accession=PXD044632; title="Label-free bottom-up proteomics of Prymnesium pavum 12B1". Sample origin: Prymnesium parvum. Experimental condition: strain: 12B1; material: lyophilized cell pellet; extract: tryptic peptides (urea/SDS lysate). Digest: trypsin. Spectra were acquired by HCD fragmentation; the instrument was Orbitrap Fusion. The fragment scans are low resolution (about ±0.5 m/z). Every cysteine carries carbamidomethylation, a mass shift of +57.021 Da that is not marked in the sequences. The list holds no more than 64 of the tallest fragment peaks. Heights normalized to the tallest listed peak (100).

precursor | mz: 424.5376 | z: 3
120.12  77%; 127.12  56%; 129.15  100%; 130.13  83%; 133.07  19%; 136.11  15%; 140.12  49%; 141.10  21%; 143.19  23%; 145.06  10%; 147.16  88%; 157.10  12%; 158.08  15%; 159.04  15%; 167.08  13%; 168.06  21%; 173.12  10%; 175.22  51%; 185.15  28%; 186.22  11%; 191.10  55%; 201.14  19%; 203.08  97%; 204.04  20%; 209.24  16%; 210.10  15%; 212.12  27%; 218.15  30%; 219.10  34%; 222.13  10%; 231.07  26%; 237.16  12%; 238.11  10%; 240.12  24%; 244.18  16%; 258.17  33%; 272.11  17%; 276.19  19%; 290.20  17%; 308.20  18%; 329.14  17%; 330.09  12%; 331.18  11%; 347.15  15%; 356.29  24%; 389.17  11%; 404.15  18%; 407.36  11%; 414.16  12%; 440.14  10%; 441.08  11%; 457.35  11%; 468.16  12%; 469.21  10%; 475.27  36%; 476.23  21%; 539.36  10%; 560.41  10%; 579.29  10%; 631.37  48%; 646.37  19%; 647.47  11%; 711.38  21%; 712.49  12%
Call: TECGIHVAGAEK
Reliability: 0.99
Molecular formula: C52H86N16O19S; Cleavages seen: 7 of 11; Protein: Thioredoxin domain-containing protein (AB1Y20_000819, A0AB34K6I6); Organism: Prymnesium parvum; Stretches of unproven order: T1-E2, C3-I5, H6-V7
Peak annotations:
120.12  77% (n/a); 127.12  56% (n/a); 129.15  100% (y1-H2O); 130.13  83% (n/a); 133.07  19% (n/a); 136.11  15% (n/a); 140.12  49% (n/a); 141.10  21% (n/a); 143.19  23% (n/a); 145.06  10% (n/a); 147.16  88% (y1); 157.10  12% (n/a); 158.08  15% (n/a); 159.04  15% (n/a); 167.08  13% (n/a); 168.06  21% (n/a); 173.12  10% (n/a); 175.22  51% (n/a); 185.15  28% (n/a); 186.22  11% (n/a); 191.10  55% (n/a); 201.14  19% (n/a); 203.08  97% (a2); 204.04  20% (n/a); 209.24  16% (n/a); 210.10  15% (n/a); 212.12  27% (n/a); 218.15  30% (n/a); 219.10  34% (n/a); 222.13  10% (n/a); 231.07  26% (b2); 237.16  12% (n/a); 238.11  10% (n/a); 240.12  24% (n/a); 244.18  16% (n/a); 258.17  33% (n/a); 272.11  17% (n/a); 276.19  19% (y2); 290.20  17% (n/a); 308.20  18% (n/a); 329.14  17% (n/a); 330.09  12% (n/a); 331.18  11% (n/a); 347.15  15% (y3); 356.29  24% (y7²⁺); 389.17  11% (n/a); 404.15  18% (y4); 407.36  11% (n/a); 414.16  12% (n/a); 440.14  10% (n/a); 441.08  11% (n/a); 457.35  11% (n/a); 468.16  12% (n/a); 469.21  10% (n/a); 475.27  36% (y5); 476.23  21% (n/a); 539.36  10% (n/a); 560.41  10% (n/a); 579.29  10% (n/a); 631.37  48% (n/a); 646.37  19% (n/a); 647.47  11% (n/a); 711.38  21% (y7); 712.49  12% (y7 iso1)